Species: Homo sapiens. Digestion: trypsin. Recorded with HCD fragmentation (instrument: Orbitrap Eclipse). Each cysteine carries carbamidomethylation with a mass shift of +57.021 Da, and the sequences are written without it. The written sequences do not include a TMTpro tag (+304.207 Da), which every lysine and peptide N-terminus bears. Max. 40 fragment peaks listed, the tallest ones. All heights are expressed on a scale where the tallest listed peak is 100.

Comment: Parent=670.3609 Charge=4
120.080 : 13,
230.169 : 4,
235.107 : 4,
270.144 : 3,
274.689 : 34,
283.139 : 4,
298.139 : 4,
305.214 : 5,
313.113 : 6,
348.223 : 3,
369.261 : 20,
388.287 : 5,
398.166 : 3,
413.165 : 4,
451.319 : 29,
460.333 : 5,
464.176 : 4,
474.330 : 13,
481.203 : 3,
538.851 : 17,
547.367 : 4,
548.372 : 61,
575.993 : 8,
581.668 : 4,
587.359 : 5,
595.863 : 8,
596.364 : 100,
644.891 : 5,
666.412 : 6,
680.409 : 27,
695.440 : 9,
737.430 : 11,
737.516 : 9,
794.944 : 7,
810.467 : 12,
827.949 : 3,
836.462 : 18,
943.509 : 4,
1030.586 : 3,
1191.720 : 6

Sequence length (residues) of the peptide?
Residues: 15.

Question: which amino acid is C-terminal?
Lysine, i.e. K.

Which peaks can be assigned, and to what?
ion	m/z
y1	451.319
y2	548.372
y2^2	274.689
y3	695.440
y3^2	348.223
y4	810.467
b1	737.516
b1^2	369.261
b3^2	474.330
b4^2	538.851
b5	1191.720
b5^2	596.364
b6^2	644.891
b7^2	680.409
b8^2	737.430
b9^2	794.944
b5-H2O^2	587.359
b10-H3PO4^2	836.462
b12-H3PO4^2	943.509
internal PAN	283.139
internal DPAN	398.166
internal EDPA	413.165
imm. F	120.080
tag ion	305.214

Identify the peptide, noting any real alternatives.
KPIEDPANDT[+79.9663]VDFPK - 0.99

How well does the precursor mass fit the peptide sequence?
The theoretical m/z is 670.3619, which gives an error of -1.5 ppm.

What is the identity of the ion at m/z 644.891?
The ion at m/z 644.891 is b6^2, corresponding to the first 6 residues (KPIEDP), charge 2+.

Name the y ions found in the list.
y1, y2, y3 and y4.

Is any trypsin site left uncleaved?
None present.